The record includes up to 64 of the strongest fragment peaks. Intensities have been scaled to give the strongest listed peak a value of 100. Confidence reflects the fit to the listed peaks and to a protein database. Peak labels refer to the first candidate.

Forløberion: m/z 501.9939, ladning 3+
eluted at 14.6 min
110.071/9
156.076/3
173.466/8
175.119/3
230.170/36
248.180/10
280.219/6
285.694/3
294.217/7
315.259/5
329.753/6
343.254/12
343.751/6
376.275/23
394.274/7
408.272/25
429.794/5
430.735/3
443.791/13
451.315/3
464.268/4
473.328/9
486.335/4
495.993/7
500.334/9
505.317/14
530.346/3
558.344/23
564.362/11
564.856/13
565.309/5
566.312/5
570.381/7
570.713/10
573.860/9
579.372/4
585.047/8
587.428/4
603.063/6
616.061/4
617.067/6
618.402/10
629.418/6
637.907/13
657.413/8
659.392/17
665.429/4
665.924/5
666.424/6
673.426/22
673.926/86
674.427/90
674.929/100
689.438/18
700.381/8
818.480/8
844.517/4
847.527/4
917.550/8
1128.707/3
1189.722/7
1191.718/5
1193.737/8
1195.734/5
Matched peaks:
whole tag 230.170
b1^2 294.217
b2^2 343.751
y1 376.275
b3^2 408.272
b4^2 443.791
precursor-18^3 495.993
b5^2 500.334
y2 505.317
b6^2 564.856
b1 587.428
y3 618.402
y4 689.438
y5 818.480
y6 917.550
b6 1128.707
Plausible peptides: {"[TMT6plex]-K[TMT6plex]VEALEK[TMT6plex]": "99%"}
Precursor error: -2.8 ppm
Explained intensity: 26%
Protein's organism: Chaetomium thermophilum
Observed mass: 1502.960 Da
Order taken from the database: none

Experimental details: This sample is of Thermochaetoides thermophila origin. The sample: strain: CGMCC 3.17990; material: mycelium; medium: CCM medium; time: 3 days growth; temperature: 30, 50 and 55 °C mixed in one TMT set; fraction: 5. The protein sample was treated with trypsin for digestion. MS instrument: Q Exactive Plus | fragmentation: HCD.